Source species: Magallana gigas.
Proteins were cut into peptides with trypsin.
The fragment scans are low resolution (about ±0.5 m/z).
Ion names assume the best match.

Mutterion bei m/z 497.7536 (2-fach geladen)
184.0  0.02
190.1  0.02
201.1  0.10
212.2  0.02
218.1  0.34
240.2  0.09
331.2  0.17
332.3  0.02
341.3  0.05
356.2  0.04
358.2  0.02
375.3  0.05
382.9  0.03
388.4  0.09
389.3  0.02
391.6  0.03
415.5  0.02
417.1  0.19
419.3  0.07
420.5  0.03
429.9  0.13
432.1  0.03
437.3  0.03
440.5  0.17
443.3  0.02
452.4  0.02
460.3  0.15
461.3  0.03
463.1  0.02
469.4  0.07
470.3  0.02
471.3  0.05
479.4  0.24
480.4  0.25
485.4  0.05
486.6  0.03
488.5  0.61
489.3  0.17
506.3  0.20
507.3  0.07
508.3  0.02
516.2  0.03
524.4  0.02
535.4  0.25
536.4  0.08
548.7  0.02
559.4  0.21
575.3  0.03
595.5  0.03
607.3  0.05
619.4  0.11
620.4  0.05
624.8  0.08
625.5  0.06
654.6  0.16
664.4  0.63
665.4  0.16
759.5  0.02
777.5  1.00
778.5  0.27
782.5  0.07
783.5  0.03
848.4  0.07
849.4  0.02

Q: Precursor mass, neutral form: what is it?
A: Using (m/z − 1.00728) × 2, the mass is 993.493 Da.

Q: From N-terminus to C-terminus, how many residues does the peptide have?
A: 9 residues in total.

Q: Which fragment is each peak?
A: 388.4 (y4) | 535.4 (y5 +F) | 664.4 (y6 +E) | 777.5 (y7 +L) | 460.3 (b4) | 607.3 (b5 +F) | 848.4 (b8 +GLA) | 190.1 (a2) | 201.1 (y2-NH3 or b2-NH3) | 218.1 (b2 or y2) | 331.2 (b3 or y3) | 488.5 (precursor-H2O++) | 461.3 (b4 iso1) | 536.4 (y5 iso1) | 665.4 (y6 iso1) | 778.5 (y7 iso1) | 849.4 (b8 iso1)

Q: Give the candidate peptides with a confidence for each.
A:
- GC(cam)LEFGLAK: very strong, 99%